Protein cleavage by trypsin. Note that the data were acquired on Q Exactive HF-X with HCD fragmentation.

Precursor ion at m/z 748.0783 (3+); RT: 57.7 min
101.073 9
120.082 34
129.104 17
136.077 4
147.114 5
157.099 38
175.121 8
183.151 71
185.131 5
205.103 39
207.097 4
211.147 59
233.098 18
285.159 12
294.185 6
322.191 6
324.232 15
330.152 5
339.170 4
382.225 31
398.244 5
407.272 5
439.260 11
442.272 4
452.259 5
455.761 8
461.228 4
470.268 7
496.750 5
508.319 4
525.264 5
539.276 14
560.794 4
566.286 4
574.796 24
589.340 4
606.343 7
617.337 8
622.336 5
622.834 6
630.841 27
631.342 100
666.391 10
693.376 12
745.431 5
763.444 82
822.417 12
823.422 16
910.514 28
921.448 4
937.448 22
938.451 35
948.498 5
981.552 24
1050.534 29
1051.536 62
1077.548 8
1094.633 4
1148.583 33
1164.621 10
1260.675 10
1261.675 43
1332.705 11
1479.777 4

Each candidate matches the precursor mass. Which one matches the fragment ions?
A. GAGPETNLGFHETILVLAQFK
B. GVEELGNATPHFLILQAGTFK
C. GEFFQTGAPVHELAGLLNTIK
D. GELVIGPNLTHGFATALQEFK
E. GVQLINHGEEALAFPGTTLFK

E

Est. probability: 0.99
Identified fragments: 101.073 = imm Q, 120.082 = imm F, 129.104 = a2, 147.114 = y1, 157.099 = b2, 185.131 = int(AL), 285.159 = b3, 294.185 = y2, 382.225 = y7 2+, 398.244 = b4, 407.272 = y3, 455.761 = y8 2+, 470.268 = int(PGTTL), 508.319 = y4, 539.276 = b10 2+, 566.286 = b11-NH3 2+, 574.796 = b11 2+, 617.337 = int(PGTTLF), 622.336 = b12-H2O 2+, 622.834 = b12-H2O 2+ isotope, 631.342 = b12 2+, 666.391 = y6, 745.431 = y7-H2O, 763.444 = y7, 910.514 = y8, 948.498 = b9, 981.552 = y9, 1077.548 = b10, 1094.633 = y10, 1148.583 = b11, 1261.675 = b12, 1332.705 = b13, 1479.777 = b14
Looks chimeric with: TMPILDESGNLFR/2 at m/z 746.89, with 175.121 = y1, 233.098 = b2, 322.191 = y2, 330.152 = b3, 606.343 = y5, 693.376 = y6, 822.417 = y7, 937.448 = y8, 1050.534 = y9, 1260.675 = y11